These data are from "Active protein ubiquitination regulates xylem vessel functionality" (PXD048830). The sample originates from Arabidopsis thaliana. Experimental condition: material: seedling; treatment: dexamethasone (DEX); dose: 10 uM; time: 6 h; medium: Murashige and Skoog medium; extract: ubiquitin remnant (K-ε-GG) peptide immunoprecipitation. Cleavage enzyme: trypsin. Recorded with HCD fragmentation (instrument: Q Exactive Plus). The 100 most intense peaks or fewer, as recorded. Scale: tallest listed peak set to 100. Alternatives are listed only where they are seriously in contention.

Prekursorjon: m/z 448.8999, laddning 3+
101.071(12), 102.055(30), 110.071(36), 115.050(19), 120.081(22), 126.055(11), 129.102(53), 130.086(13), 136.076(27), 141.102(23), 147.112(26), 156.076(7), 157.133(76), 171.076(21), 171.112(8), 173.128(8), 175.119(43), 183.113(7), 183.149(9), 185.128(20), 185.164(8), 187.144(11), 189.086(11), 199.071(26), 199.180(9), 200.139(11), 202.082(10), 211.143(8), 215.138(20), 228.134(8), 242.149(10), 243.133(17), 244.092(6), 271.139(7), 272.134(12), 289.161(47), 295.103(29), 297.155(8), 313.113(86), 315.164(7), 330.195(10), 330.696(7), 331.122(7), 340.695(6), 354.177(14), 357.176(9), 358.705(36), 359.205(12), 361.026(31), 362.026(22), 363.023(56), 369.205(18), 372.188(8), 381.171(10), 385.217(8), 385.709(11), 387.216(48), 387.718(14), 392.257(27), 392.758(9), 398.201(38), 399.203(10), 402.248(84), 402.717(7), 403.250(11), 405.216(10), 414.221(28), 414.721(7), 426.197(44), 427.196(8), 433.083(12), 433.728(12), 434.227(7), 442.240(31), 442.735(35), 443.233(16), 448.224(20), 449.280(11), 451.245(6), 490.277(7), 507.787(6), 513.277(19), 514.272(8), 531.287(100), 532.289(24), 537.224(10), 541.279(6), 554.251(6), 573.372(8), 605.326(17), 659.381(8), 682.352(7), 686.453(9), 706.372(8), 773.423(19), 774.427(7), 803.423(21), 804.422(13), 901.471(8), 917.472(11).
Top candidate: ESNLQK(+114.04)ELNR - 99%
Modifications: a diglycine remnant of ubiquitin on K6
Elemental formula: C54H93N19O21
Calculated monoisotopic mass: 1343.6793 Da
Precursor error: -1.1 ppm
Intensity explained: 41%
Bonds covered: 7 of 9
Identified fragments: y4 = 531.287 | b3-H2O = 313.113 | y3 = 402.248 | y5²⁺ = 387.216 | y2 = 289.161 | b4-H2O = 426.197 | y1 = 175.119 | y6-NH3²⁺ = 442.735 | y6-H2O²⁺ = 442.240 | a1 = 102.055 | b2-H2O = 199.071 | y4+i = 532.289 | y5 = 773.423 | y4-H2O = 513.277 | y6-NH3²⁺+i = 443.233 | y5²⁺+i = 387.718 | y2-NH3 = 272.134 | immonium Q = 101.071 | a2 = 189.086 | y3+i = 403.250 | internal-ELN = 357.176 | internal-SNL-H2O = 297.155 | y3-NH3 = 385.217 | y5+i = 774.427 | internal-SNL = 315.164 | b3 = 331.122 | y6²⁺ = 451.245 | b5-H2O = 554.251 | y7²⁺ = 507.787